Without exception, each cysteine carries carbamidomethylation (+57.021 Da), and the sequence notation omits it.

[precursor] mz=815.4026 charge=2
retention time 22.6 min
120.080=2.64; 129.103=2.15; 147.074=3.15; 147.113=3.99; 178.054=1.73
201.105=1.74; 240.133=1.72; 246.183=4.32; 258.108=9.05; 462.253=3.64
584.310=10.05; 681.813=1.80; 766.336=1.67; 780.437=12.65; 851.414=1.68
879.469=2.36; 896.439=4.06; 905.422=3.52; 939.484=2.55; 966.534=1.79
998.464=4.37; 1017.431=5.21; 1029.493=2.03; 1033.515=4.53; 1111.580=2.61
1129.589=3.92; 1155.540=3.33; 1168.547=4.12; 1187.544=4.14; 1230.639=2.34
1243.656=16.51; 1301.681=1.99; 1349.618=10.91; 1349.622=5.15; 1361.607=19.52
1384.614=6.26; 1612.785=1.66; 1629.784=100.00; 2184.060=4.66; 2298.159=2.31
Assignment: (ac)-SGAEPIKDVNDSEVK
Confidence: 99%
Mods: acetylation on the N-terminus
Calculated monoisotopic mass: 1628.7893 Da
Precursor error: +0.8 ppm
Explained intensity: 22%
Bond coverage: 8 of 14
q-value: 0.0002
Protein: Cystatin Hv-CPI6 (E5676_scaffold836G00250, A0A5A7SX36)
Observed mass: 1628.791 Da
Order not fixed by the main ion series: S1-A3, P5-I6, D8-V9, N10-D11, S12-E13
Peak annotations:
- 129.103: y1-H2O
- 147.113: y1
- 246.183: y2
- 258.108: b3
- 462.253: y4
- 905.422: y8
- 939.484: b9
- 1033.515: y9
- 1168.547: b11
- 1243.656: y11
- 1384.614: b13

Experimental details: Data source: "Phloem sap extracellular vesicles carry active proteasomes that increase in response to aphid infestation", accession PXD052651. Origin (species): Cucumis melo var. momordica. The peptides result from digestion with trypsin. Measured on TripleTOF 5600.